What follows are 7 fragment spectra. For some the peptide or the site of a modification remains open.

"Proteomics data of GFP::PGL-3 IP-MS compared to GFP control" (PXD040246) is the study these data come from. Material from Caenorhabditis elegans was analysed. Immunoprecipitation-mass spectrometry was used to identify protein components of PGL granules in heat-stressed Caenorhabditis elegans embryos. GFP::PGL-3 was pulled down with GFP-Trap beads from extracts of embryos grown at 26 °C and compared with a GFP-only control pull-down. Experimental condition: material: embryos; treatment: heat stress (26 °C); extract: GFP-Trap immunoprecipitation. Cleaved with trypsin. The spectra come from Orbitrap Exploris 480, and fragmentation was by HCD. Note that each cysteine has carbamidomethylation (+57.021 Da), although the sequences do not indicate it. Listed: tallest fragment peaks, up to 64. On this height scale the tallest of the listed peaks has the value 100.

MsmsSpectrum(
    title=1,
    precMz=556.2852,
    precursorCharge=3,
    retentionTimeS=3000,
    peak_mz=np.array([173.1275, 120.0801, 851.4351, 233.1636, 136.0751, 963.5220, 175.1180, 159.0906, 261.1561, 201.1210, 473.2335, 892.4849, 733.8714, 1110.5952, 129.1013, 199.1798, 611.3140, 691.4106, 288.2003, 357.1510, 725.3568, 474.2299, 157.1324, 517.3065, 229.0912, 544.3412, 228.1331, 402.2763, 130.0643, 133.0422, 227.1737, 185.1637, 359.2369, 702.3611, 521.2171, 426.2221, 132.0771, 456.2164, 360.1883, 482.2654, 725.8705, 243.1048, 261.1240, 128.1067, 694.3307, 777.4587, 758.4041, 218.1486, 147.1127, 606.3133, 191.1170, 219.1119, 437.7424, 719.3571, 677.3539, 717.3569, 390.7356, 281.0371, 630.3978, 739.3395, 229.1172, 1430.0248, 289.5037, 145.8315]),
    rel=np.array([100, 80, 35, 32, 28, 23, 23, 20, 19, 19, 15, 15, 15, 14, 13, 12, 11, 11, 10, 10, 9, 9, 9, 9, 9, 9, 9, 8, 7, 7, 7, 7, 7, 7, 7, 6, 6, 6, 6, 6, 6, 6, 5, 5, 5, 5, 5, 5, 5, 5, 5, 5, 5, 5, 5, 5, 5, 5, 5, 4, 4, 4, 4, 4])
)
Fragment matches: none
Best hit: no peptide assigned

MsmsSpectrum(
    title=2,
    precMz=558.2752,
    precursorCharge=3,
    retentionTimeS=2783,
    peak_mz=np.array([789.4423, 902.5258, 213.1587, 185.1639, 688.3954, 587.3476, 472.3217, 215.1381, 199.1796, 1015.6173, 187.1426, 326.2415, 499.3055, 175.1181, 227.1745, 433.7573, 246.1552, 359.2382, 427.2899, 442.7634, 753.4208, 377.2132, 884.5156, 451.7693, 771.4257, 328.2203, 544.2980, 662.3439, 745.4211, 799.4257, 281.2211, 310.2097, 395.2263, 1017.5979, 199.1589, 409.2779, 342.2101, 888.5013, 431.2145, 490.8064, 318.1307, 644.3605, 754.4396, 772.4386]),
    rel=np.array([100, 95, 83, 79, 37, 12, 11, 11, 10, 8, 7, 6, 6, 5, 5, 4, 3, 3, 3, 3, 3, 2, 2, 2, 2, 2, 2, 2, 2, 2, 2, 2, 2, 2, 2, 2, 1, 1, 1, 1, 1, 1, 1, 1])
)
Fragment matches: none
Best hit: unassigned

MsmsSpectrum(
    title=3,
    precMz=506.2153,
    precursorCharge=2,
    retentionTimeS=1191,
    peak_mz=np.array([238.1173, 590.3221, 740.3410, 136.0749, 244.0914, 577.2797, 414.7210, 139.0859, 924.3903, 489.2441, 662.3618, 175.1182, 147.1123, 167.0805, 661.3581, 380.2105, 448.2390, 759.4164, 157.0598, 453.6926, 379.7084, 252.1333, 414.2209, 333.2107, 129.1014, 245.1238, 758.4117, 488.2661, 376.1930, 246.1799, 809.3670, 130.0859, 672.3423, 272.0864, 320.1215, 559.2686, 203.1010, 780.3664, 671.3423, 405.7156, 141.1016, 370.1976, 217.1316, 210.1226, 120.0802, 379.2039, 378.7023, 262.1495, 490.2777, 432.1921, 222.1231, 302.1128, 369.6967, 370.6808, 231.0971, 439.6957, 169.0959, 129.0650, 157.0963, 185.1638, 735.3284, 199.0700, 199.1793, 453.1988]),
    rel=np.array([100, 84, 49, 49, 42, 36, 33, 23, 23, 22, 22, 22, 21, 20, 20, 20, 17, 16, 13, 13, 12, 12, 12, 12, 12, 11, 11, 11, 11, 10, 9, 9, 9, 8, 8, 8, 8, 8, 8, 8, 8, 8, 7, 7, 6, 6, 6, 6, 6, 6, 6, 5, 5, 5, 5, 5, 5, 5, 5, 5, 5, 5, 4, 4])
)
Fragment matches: y1 175.1182, y2 262.1495, y7 809.3670, y8 924.3903, y2-NH3 245.1238, y6-NH3 735.3284, y8-H2O^2 453.6926
Best hit: SDGCRSSSR
Match confidence: possible, 40%
Also possible: nothing close

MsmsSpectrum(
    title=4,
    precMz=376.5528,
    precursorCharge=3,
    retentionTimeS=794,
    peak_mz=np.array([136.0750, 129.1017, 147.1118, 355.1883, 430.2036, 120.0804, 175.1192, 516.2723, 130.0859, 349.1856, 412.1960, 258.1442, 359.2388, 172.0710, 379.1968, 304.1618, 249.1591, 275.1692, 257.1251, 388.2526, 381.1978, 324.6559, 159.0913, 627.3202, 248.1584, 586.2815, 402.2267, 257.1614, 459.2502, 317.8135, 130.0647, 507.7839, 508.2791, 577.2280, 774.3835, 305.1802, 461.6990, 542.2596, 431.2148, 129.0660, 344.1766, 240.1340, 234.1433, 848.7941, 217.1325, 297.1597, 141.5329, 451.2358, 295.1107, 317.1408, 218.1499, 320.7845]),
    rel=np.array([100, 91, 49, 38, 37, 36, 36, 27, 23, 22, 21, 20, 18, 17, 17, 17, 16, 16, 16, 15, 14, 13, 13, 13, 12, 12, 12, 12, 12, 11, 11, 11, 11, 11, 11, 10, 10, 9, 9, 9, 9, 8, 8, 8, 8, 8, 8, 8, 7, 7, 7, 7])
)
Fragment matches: none
Best hit: no confident match

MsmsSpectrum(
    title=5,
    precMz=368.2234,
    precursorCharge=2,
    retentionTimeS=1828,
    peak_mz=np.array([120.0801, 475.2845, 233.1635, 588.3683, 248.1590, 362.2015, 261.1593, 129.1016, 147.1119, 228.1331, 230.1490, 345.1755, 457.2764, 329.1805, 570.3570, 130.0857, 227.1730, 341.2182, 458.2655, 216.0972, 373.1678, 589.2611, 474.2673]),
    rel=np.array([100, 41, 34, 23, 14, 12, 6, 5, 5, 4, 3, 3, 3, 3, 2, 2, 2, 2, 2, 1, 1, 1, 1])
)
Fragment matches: none
Best hit: no peptide assigned

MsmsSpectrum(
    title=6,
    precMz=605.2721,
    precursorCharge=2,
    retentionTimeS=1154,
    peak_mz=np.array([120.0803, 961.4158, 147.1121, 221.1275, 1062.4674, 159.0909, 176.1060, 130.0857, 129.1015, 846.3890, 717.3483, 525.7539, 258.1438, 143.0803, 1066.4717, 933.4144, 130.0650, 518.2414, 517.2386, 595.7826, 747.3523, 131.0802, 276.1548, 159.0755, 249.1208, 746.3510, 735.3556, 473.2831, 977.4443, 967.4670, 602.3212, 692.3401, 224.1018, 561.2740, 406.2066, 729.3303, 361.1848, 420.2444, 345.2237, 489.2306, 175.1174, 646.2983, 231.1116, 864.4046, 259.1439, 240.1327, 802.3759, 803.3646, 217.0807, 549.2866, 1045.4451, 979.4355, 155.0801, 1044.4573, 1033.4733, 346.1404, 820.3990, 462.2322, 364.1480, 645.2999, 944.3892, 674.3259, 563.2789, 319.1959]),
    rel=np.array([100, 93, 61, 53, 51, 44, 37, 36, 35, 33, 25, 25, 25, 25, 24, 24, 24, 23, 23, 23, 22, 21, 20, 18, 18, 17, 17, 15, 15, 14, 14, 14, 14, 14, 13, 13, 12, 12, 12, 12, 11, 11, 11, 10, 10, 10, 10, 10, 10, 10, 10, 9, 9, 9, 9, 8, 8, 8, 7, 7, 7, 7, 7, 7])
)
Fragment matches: y1 147.1121, y3 319.1959, y4 420.2444, y5 549.2866, y6 735.3556, y7 864.4046, y8 979.4355, y9 1066.4717, b2 143.0803, y1-H2O 129.1015, y1-NH3 130.0857, y6-H2O 717.3483, y7-H2O 846.3890, y8-H2O 961.4158, immonium W 159.0909
Best hit: AASDEWETTAK picked at isotope +1
Match confidence: probable, 90%
Also possible: nothing close
Formula: C51H77N13O21 | Cleavages seen: 8 of 10

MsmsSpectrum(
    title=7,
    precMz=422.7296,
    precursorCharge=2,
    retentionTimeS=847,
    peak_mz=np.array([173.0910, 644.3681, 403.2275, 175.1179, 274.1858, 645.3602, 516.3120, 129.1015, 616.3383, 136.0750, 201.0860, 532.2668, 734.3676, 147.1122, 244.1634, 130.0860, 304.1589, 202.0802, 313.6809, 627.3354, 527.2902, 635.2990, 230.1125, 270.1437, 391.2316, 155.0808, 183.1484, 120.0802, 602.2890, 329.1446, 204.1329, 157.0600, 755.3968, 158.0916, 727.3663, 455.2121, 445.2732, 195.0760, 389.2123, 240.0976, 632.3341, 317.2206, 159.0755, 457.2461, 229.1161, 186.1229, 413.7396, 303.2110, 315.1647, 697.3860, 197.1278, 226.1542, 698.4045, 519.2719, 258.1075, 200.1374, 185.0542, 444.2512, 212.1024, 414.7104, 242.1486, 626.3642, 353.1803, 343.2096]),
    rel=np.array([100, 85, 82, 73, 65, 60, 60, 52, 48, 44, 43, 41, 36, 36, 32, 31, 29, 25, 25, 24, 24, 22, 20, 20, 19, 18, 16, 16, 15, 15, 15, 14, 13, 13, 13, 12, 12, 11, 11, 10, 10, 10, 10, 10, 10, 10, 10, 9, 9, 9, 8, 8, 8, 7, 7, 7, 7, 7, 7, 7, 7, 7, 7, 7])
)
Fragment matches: y1 175.1179, y2 304.1589, y3 403.2275, y4 516.3120, y5 644.3681, b2 201.0860, b3 329.1446, y1-NH3 158.0916, y5-H2O 626.3642, y5-H2O^2 313.6809, y6-H2O 755.3968, a2 173.0910
Best hit: AEQLVER
Match confidence: likely, 75%
Also possible: nothing close